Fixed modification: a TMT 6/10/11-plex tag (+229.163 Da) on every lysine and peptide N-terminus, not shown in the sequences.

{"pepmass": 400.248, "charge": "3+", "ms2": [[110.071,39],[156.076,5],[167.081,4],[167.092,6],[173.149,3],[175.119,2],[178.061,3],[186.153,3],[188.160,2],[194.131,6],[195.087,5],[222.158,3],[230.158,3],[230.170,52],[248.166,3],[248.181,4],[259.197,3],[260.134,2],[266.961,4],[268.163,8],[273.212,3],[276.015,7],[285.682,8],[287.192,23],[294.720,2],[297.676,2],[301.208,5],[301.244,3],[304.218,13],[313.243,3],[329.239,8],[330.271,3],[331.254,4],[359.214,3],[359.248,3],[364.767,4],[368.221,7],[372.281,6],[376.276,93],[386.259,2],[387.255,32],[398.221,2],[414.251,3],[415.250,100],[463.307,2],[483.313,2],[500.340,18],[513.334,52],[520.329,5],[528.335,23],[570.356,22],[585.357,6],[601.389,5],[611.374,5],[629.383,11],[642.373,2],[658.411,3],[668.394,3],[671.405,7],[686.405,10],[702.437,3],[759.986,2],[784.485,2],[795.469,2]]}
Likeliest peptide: GQLTGHK
Reliability: very strong
Chemical formula: C47[13C]8H93N13[15N]2O14
Monoisotopic mass: 1197.7236 Da
Matched intensity: 77%
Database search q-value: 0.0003
Source protein: Ubiquitin carboxyl-terminal hydrolase 15 (USP15, A0A8C0T490)
Order not fixed by the main ion series: none
Ions assigned: y1 = 376.276, y2 = 513.334, y3 = 570.356, y3(2+) = 285.682, y4 = 671.405, y5 = 784.485, b1 = 287.192, b2 = 415.250, b3 = 528.335, b4 = 629.383, b5 = 686.405, y1-NH3 = 359.248, b2-NH3 = 398.221, b4-H2O = 611.374, b5-H2O = 668.394, a1 = 259.197, a2 = 387.255, a3 = 500.340, a4 = 601.389, a5 = 658.411, int(GH-CO) = 167.092, int(GH) = 195.087, immonium H = 110.071, whole tag = 230.170

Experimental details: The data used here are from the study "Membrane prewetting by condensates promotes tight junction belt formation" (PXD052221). The sample was prepared from Canis lupus familiaris. Conditions of this sample: strain: MDCK-II. Proteins were digested with trypsin. Which instrument? Orbitrap Fusion Lumos.